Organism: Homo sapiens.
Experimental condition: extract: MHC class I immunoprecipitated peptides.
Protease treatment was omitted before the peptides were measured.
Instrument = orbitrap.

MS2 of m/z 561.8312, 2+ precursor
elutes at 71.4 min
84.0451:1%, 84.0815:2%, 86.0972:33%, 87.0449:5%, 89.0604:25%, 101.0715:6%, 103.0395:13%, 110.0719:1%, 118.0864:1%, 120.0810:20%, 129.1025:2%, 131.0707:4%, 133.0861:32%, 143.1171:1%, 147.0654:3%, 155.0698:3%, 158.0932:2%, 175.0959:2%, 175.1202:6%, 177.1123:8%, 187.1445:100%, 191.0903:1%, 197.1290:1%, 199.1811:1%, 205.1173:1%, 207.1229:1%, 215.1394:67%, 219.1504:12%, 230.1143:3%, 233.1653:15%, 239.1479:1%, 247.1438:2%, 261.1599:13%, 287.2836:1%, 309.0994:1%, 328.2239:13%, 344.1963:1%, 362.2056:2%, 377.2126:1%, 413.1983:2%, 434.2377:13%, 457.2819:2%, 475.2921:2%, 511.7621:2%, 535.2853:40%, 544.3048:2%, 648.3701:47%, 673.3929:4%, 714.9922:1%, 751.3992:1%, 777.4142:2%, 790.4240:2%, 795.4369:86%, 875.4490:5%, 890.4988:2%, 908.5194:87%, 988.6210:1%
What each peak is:
175.12  y1
377.21  y3
434.24  y4
535.29  y5
648.37  y6
795.44  y7
908.52  y8
215.14  b2
328.22  b3
475.29  b4
158.09  y1-NH3
197.13  b2-H2O
457.28  b4-H2O
187.14  a2
233.17  internal IF-CO
261.16  internal IF
344.20  internal FIT-H2O
362.21  internal FIT
86.10  Imm-L/I
120.08  Imm-F
Likeliest peptide: TIIFITGTTR - high
Elemental formula: C51H87N13O15 | Calculated mass: 1121.6445 Da | Bonds covered: 7 of 9 | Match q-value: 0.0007 | Neutral mass: 1121.648 Da | Residues whose order the peaks leave open: T1-I2